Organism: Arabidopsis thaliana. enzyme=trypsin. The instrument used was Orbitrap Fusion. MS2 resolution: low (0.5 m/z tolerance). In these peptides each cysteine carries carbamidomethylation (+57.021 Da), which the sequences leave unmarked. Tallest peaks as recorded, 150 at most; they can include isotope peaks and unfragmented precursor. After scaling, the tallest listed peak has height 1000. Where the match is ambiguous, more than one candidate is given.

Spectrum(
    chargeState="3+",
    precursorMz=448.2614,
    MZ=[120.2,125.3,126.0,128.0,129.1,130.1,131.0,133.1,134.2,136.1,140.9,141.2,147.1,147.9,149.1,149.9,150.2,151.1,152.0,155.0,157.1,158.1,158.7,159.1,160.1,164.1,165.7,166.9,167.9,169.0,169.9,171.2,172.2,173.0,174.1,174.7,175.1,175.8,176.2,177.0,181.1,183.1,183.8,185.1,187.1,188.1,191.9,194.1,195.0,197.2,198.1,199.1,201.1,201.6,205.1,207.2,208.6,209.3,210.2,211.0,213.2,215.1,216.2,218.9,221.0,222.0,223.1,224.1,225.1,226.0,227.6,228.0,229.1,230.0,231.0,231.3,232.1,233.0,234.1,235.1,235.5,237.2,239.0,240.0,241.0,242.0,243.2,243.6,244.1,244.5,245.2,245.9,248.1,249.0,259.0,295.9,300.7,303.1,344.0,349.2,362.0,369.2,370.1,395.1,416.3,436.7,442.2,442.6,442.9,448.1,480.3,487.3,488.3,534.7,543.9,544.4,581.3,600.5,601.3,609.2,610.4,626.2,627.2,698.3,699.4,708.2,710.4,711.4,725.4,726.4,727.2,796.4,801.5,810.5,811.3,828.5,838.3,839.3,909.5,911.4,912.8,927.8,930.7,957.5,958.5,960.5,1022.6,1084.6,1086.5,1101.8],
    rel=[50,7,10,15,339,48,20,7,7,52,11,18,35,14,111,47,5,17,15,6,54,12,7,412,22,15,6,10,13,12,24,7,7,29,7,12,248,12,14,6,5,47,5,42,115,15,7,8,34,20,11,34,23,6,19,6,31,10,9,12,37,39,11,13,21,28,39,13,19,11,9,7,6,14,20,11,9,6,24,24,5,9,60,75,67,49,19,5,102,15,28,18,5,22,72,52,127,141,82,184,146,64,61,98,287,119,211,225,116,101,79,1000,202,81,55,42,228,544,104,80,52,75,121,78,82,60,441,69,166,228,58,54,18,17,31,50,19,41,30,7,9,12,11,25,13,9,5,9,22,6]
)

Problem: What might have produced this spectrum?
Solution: QKEEEVLALKR
Match confidence: 0.99

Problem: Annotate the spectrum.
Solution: 129.1: b2^2; 157.1: y1-H2O; 175.1: y1; 208.6: y3^2; 244.1: y4^2; 300.7: y5^2; 303.1: y2; 369.2: b3-NH3; 416.3: y3; 442.6: p-H2O^3; 487.3: y4; 488.3: y4 isotope; 543.9: y9^2; 600.5: y5; 601.3: y5 isotope; 627.2: b5-NH3; 699.4: y6; 725.4: b6-H2O; 726.4: b6-NH3; 727.2: b6-NH3 isotope; 828.5: y7; 957.5: y8; 958.5: y8 isotope; 1086.5: y9

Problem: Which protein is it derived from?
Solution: Nucleic acid-binding protein (MGN6.19, F4JXC2), residues 296 to 306 (shared; other genes: 4).

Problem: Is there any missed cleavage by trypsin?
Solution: 2, on the C-terminal side of K2 and K10.

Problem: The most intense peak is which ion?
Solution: Assignment for m/z 487.3: y4, i.e. the last 4 residues (ALKR), charge 1+.

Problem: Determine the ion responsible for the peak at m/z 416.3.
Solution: m/z 416.3 is assigned as y3, that is, the last 3 residues (LKR), charge 1+.